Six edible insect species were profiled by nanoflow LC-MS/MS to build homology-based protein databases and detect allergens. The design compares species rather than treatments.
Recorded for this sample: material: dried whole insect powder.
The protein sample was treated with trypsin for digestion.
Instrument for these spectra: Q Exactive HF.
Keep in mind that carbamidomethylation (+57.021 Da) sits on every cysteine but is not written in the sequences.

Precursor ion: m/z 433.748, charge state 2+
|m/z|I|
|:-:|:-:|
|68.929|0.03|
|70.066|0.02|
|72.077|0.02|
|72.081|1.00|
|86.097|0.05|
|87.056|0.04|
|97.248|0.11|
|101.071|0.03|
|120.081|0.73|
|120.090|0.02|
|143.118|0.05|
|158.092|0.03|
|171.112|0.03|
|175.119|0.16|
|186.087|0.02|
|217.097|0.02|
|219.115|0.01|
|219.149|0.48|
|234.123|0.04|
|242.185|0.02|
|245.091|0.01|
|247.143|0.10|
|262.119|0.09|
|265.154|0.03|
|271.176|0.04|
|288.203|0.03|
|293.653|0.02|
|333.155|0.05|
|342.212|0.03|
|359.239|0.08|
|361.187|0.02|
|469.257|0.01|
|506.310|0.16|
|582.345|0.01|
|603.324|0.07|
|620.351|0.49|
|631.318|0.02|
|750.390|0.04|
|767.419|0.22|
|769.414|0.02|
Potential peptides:
1) VFNFALR (0.99)
Modified residues: none | Formula: C42H63N11O9 | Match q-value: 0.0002 | Protein match: Vitellogenin A (VgA, A0A1L5LBJ0) | Position in protein: 51-57 | Neutral mass: 865.481 Da | Order not fixed by the main ion series: none
Matched peaks:
- 72.08: immonium V
- 86.10: immonium L/I
- 87.06: immonium N
- 120.08: immonium F
- 158.09: y_1-NH3
- 175.12: y_1
- 219.15: a_2
- 234.12: FN-CO internal
- 247.14: b_2
- 262.12: FN internal
- 271.18: y_2-NH3
- 288.20: y_2
- 333.16: NFA internal
- 342.21: y_3-NH3
- 359.24: y_3
- 361.19: b_3
- 506.31: y_4
- 603.32: y_5-NH3
- 620.35: y_5
- 750.39: y_6-NH3
- 767.42: y_6